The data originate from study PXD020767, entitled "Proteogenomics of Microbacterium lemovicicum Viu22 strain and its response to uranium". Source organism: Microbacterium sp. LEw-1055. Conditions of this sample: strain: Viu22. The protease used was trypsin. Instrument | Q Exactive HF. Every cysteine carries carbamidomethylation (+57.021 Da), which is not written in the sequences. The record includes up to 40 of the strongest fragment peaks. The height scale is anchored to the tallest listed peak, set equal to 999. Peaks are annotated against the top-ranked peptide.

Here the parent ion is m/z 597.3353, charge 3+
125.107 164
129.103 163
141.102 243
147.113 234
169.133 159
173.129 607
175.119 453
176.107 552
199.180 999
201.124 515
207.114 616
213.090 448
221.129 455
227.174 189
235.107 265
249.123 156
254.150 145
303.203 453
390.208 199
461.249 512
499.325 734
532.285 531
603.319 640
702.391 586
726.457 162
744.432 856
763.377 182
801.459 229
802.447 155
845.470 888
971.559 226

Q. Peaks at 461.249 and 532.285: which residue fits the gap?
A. The spacing comes out at 71.036. That corresponds to alanine (A), residue mass 71.037.

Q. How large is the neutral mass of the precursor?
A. 1788.984 Da, calculated as (m/z − 1.00728) × 3.

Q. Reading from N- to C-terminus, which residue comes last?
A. Arginine, i.e. R.

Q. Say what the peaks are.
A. 199.18 -> a2, 603.32 -> y7, 702.39 -> y8, 532.29 -> y6, 461.25 -> y5, 175.12 -> y1, 801.46 -> y9, 971.56 -> y11, 390.21 -> y4, 227.17 -> b2

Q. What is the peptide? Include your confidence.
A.
1. LLPATEGHGIVVAAATGGR - secure